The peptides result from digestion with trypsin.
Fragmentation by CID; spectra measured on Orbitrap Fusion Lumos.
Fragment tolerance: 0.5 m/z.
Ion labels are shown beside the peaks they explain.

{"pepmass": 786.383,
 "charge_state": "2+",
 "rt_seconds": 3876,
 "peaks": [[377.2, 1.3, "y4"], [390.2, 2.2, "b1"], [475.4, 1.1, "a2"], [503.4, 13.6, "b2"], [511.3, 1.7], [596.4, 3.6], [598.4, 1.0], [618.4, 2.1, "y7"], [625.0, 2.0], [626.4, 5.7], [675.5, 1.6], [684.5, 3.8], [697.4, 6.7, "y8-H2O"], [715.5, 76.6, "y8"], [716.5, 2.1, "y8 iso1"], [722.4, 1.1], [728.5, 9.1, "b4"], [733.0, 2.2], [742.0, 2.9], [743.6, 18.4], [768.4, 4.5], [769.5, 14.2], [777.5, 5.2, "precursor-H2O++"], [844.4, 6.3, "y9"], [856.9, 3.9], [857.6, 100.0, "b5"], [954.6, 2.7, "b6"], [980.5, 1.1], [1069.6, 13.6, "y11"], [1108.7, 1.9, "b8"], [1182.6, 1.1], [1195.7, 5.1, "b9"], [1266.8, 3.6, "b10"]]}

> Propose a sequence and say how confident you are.
  (+229.16)-C(+57.02)LPQEPPGSATDA: 99%